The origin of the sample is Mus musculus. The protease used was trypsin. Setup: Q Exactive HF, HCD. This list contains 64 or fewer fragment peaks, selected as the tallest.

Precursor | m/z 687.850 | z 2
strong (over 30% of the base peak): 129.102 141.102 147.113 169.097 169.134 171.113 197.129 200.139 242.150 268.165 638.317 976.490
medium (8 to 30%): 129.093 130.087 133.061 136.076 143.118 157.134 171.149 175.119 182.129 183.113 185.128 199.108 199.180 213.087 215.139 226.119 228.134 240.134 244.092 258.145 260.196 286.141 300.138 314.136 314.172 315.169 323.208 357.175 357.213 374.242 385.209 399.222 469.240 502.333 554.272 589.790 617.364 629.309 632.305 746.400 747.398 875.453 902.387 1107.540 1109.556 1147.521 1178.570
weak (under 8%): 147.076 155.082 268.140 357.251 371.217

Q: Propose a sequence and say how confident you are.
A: VPAMTEEDKNIK (secure, 99%)

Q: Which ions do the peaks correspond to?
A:
y1-H2O	129.102
y1-NH3	130.087
y1	147.113
a2	169.134
b2	197.129
y2	260.196
b3	268.165
internal-PAM	300.138
y3-NH3	357.213
y3	374.242
y4	502.333
y9++	554.272
y10++	589.790
y5	617.364
y11-H2O++	629.309
y11++	638.317
y6	746.400
y7	875.453
y8	976.490
y9	1107.540
y10	1178.570

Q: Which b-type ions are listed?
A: b2 and b3.

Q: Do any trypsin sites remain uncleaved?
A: 1 found, after K9.